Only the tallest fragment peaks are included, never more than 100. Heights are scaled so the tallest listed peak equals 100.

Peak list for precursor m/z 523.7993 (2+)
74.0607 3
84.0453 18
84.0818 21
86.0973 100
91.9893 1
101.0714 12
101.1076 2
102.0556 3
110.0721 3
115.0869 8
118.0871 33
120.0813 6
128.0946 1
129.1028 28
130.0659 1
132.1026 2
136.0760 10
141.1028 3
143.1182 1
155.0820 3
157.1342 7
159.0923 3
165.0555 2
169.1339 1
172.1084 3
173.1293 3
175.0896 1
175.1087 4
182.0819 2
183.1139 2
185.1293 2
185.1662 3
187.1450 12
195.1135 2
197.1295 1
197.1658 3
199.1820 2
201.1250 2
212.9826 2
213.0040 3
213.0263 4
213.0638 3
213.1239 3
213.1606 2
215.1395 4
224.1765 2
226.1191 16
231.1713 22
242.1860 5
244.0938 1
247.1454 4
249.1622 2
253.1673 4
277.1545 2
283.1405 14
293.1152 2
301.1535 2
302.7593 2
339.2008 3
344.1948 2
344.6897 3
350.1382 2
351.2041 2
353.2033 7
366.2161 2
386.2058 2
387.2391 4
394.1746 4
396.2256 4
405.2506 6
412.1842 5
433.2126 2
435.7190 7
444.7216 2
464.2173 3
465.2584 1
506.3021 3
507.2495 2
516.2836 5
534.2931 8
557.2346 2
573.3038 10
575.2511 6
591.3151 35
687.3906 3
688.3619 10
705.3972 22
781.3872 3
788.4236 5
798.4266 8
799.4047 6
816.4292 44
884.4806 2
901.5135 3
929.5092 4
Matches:
* KLYEGPQLV (99%)
Bonds covered: 7 of 8
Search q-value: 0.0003
Protein's organism: Homo sapiens
Observed mass: 1045.584 Da
Identified fragments: imm(L/I) (86.0973) | b7 (816.4292) | b5 (591.3151) | y1 (118.0871) | y2 (231.1713) | imm(K-NH3) (84.0818) | imm(E-H2O) (84.0453) | int. PQ (226.1191) | int. GPQ (283.1405) | imm(Q) (101.0714) | b6 (688.3619) | imm(Y) (136.0760) | b5-H2O (573.3038) | b4 (534.2931) | b7-H2O (798.4266) | b3 (405.2506) | b7-NH3 (799.4047) | b2 (242.1860) | int. EGPQ (412.1842) | b4-H2O (516.2836) | b8 (929.5092) | b3-H2O (387.2391) | int. GPQL (396.2256) | a8 (901.5135) | int. GP (155.0820) | b6^2 (344.6897) | imm(E) (102.0556) | int. PQL (339.2008) | a4 (506.3021) | int. YEG (350.1382) | a1 (101.1076) | b2-H2O (224.1765) | y2-H2O (213.1606) | int. LY-CO (249.1622) | int. LY (277.1545) | int. YE (293.1152) | b8^2 (465.2584)

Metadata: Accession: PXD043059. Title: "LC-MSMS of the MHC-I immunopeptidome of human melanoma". Sample origin: Homo sapiens. Sample details: extract: MHC class I immunoprecipitated peptides. Note that the peptides were measured with no protease digestion. Note that the instrument was orbitrap.